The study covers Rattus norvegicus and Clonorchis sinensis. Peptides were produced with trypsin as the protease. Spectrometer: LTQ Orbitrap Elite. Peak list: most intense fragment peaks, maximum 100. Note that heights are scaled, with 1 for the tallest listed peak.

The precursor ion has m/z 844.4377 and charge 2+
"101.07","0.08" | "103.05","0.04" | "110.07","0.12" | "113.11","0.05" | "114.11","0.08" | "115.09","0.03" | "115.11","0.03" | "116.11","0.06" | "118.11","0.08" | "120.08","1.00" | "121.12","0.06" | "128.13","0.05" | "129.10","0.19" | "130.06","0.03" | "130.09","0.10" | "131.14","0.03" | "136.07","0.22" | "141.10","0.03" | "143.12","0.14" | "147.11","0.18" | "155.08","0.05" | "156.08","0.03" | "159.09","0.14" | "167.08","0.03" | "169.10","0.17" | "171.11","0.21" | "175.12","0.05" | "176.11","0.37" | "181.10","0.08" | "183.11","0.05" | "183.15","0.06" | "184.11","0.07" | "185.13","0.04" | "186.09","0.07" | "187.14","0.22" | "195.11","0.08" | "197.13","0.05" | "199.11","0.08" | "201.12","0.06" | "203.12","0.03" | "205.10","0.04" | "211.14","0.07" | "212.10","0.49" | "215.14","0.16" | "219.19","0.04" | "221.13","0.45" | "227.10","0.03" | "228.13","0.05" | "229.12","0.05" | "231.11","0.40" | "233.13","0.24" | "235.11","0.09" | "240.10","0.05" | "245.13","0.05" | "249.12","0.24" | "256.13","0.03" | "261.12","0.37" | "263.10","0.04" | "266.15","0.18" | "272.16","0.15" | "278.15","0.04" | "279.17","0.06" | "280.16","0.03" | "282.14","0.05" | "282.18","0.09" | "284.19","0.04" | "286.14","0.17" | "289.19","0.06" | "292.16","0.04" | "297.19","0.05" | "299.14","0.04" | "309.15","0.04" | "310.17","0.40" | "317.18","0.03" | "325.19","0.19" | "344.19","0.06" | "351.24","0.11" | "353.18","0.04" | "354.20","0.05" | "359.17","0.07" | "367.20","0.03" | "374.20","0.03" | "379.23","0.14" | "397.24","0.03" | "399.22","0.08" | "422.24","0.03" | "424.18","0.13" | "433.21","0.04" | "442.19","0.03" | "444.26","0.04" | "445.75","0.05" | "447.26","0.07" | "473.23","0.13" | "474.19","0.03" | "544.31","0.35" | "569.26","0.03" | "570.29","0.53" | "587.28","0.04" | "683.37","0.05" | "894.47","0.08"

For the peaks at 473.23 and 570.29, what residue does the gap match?
Peak-to-peak difference 97.06; matches proline (P), residue mass 97.05.

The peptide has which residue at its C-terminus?
The residue is lysine (K).

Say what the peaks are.
y1+ +K 147.11, y2+ +Y 310.17, y3+ +Y 473.23, y4+ +P 570.29, y5+ +L 683.37, y7+ +PN 894.47, b2+ +FT 249.12, y1-H2O+ 129.10, y1-NH3+ 130.09, y2-H2O+ 292.16, b2-H2O+ 231.11, b3-H2O+ 344.19, a2+ 221.13, internal-TLG 272.16, internal-LGL 284.19, internal-GLD 286.14, internal-PNL 325.19, internal-FPN 359.17, internal-LPY 374.20, internal-LGLD 399.22, internal-PNLP 422.24, internal-PYY 424.18, internal-GLDF 433.21, internal-DFPN 474.19, immonium F 120.08, immonium Y 136.07

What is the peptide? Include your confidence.
FTLGLDFPNLPYYK, probability 0.99

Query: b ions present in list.
b2.

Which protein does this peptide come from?
glutathione transferase (CSKR_110693, A0A8T1LZY7, Clonorchis sinensis), residues 51 to 64.